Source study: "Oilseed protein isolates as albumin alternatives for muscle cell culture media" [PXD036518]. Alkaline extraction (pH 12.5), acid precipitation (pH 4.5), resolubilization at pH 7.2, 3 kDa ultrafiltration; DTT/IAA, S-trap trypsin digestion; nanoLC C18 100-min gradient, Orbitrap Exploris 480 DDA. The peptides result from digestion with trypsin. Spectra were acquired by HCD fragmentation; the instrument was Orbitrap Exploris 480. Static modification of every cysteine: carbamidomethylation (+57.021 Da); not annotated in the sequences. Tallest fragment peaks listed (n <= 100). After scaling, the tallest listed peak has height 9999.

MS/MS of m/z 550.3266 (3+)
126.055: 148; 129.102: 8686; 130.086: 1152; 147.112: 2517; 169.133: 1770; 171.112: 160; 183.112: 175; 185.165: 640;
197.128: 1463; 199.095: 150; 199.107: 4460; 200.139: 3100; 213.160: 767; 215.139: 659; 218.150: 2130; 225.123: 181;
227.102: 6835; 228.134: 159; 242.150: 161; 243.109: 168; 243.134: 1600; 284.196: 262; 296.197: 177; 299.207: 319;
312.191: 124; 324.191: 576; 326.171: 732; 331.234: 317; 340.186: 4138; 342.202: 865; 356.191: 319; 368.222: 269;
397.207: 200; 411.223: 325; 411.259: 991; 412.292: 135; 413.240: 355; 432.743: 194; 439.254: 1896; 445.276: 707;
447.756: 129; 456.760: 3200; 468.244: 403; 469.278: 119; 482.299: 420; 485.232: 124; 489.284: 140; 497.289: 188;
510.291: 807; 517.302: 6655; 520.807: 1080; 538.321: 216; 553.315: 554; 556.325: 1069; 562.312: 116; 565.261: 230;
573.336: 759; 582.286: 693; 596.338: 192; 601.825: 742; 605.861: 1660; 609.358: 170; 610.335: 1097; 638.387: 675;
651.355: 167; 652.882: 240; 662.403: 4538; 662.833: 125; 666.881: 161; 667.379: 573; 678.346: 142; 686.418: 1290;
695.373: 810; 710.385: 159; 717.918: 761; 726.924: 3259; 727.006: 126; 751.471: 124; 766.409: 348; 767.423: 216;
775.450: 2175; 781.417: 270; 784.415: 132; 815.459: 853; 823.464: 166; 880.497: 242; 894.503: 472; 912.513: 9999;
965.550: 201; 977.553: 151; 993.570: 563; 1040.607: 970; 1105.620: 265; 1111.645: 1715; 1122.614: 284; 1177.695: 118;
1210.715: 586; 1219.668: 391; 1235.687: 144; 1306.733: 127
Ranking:
- VPELVAKPELQNIAK: confident
PTMs: none | Theoretical neutral mass: 1647.9560 Da | Error: +1.2 ppm
Ions assigned: 912.513 = y8; 129.102 = y1-H2O; 227.102 = PE internal; 517.302 = y14+++; 662.403 = y12++; 199.107 = PE-CO internal; 340.186 = PEL internal; 726.924 = y13++; 456.760 = y8++; 200.139 = y2-H2O; 147.112 = y1; 775.450 = y14++; 218.150 = y2; 439.254 = b4; 169.133 = a2; 1111.645 = y10; 605.861 = y11++; 243.134 = EL internal; 197.128 = b2; 686.418 = y6; 130.086 = y1-NH3; 520.807 = y9++; 556.325 = y10++; 411.259 = a4; 1040.607 = y9; 342.202 = ELV internal; 815.459 = y7; 695.373 = PELQNI internal; 510.291 = PELVA internal; 213.160 = LV internal; 717.918 = y13-H2O++; 573.336 = y5; 326.171 = b3; 445.276 = y4; 582.286 = PELQN internal; 638.387 = PELVAK internal; 215.139 = EL-CO internal; 185.165 = LV-CO internal; 1210.715 = y11; 324.191 = ELV-H2O internal; 894.503 = y8-H2O; 468.244 = PELQ internal; 413.240 = ELVA internal; 299.207 = VAK internal; 356.191 = LQN internal; 331.234 = y3; 284.196 = LVA internal; 538.321 = b5; 225.123 = EL-H2O internal; 609.358 = b6; 243.109 = QN internal; 651.355 = b12-NH3++; 242.150 = LQ internal; 171.112 = VA internal; 228.134 = NI internal; 412.292 = LVAK internal; 447.756 = y8-H2O++; 485.232 = ELQN internal; 469.278 = LQNI internal